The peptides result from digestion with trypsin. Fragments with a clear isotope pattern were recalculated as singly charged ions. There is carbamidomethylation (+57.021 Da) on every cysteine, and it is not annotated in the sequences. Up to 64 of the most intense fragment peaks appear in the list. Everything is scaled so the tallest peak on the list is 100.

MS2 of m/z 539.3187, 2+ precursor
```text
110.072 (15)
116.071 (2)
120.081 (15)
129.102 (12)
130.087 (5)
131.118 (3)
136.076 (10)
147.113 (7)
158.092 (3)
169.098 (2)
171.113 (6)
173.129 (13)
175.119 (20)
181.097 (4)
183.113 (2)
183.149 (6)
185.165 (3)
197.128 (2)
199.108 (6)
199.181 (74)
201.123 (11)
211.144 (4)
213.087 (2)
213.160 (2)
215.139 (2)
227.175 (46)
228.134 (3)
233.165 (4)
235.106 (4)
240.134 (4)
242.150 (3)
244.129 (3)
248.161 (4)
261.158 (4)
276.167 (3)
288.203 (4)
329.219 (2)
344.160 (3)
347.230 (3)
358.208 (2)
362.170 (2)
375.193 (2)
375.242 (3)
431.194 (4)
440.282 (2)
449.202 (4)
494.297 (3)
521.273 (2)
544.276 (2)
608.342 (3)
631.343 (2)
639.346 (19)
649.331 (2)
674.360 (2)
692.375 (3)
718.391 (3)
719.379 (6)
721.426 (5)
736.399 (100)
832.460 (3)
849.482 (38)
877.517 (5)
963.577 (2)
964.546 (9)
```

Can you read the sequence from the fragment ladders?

The neutral mass calculated from the precursor m/z 539.3187 and charge 2+ is 1076.623 Da.

We read the y series from the C-terminus, starting from water plus a proton (19.018):
y1 147.113: +128.095 = K
y2 248.161: +101.048 = T
y3 347.230: +99.069 = V
y4 494.297: +147.067 = F
y5 608.342: +114.045 = N
y6 721.426: +113.084 = L/I
y 877.517: +156.091 = a gap, perhaps R, or G + V
y 964.546: +87.029 = S
From the final y ion to the whole peptide (MH+): 113.08 = L/I

Partial sequence: LS[156.091 Da]LNFVTK. L stands for leucine or isoleucine, which have the same mass.

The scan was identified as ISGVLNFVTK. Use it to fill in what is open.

The gap of 156.091 is GV, calculated 156.090.
The whole peptide comes to 1076.623 Da, against 1076.623 measured.

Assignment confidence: 0.99
Annotated peaks: 147.113 -> y(1) | 248.161 -> y(2) | 347.230 -> y(3) | 494.297 -> y(4) | 608.342 -> y(5) | 721.426 -> y(6) | 877.517 -> y(8) | 964.546 -> y(9) | 201.123 -> b(2) | 129.102 -> y(1)-H2O | 130.087 -> y(1)-NH3 | 329.219 -> y(3)-H2O | 183.113 -> b(2)-H2O | 240.134 -> b(3)-H2O | 173.129 -> a(2) | 120.081 -> Imm-F